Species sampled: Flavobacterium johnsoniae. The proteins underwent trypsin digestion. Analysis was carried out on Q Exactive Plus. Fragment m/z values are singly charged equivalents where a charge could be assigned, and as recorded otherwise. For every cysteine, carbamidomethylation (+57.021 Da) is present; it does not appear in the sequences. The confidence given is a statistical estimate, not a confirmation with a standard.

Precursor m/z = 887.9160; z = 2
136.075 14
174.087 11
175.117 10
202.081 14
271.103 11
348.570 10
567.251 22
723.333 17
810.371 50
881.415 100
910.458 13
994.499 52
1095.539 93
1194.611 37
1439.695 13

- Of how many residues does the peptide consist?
  The peptide is 16 residues long.

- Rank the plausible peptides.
  1. NSSYEVTLASGVYNDR - 99%

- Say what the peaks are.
  175.117 (y1 +R), 567.251 (y4 +YND), 723.333 (y6 +GV), 810.371 (y7 +S), 881.415 (y8 +A), 994.499 (y9 +L), 1095.539 (y10 +T), 1194.611 (y11 +V), 202.081 (b2 +NS), 271.103 (b3-H2O), 174.087 (a2), 136.075 (Imm-Y)